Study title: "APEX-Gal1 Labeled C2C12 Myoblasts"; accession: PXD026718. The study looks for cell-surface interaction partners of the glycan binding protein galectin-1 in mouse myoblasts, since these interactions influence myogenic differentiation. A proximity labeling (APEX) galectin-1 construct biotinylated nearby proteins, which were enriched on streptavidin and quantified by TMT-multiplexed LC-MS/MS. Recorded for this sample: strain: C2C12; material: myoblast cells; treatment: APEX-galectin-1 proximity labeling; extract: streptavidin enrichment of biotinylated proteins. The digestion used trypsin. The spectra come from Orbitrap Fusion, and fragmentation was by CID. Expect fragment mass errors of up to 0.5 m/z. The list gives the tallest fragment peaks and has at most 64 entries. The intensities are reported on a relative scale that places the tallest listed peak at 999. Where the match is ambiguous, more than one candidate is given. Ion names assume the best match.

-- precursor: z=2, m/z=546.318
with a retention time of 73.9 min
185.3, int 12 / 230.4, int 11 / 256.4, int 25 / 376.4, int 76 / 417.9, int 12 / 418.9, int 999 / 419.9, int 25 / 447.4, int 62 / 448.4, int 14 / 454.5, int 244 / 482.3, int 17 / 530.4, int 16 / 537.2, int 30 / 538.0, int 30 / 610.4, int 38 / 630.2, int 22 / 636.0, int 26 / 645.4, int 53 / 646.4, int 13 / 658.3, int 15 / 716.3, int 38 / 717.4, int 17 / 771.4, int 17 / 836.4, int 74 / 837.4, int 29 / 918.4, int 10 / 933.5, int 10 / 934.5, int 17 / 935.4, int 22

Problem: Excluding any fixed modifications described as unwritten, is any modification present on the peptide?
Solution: Yes, namely a TMT 6/10/11-plex tag on K8.

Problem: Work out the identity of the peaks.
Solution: 376.4 = y1; 447.4 = y2; 610.4 = y3; 836.4 = y5; 418.9 = y5^2; 454.5 = y6^2; 256.4 = b3; 482.3 = b5; 645.4 = b6; 716.3 = b7; 448.4 = y2 M+1; 646.4 = b6 M+1; 717.4 = b7 M+1; 837.4 = y5 M+1

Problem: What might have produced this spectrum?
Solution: ALAPEYAK[TMT6plex] [firm]